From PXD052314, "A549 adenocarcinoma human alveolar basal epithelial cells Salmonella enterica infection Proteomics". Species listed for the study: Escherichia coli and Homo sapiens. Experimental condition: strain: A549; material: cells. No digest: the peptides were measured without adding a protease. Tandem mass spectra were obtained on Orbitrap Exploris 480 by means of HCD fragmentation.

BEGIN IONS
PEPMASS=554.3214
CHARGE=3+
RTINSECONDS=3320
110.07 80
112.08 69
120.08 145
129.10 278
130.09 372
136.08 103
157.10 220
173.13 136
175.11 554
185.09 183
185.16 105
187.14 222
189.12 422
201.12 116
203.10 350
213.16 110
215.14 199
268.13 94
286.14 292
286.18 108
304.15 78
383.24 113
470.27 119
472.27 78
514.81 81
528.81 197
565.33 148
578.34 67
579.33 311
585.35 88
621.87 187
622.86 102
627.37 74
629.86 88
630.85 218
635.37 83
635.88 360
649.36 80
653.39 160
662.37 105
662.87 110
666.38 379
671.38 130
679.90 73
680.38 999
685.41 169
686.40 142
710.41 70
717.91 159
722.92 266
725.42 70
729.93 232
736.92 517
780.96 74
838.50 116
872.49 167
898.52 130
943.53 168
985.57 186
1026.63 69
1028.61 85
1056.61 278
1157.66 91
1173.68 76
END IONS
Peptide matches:
#1 TTTLAFKFRHGVIVA, 0.99
Mods: none; Formula: C78H125N21O19; Calculated monoisotopic mass: 1659.9461 Da; Precursor error: -2.2 ppm; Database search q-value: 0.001; Protein: Proteasome subunit beta type-5 (PSMB5, P28074); Taxon: Homo sapiens
Interpreted peaks: 680.38 (b12++), 175.11 (a2), 736.92 (b13++), 189.12 (y2), 203.10 (b2), 286.14 (b3-H2O), 129.10 (internal GV-CO), 729.93 (y13++), 187.14 (internal TL-CO), 157.10 (internal GV), 630.85 (b11++), 215.14 (internal TL), 185.09 (b2-H2O), 120.08 (imm(F)), 671.38 (b12-H2O++), 898.52 (y8), 470.27 (b5-H2O), 213.16 (internal VI), 286.18 (internal TLA), 185.16 (internal VI-CO), 622.86 (y11++), 110.07 (imm(H)), 304.15 (b3), 1173.68 (y10), 1026.63 (y9)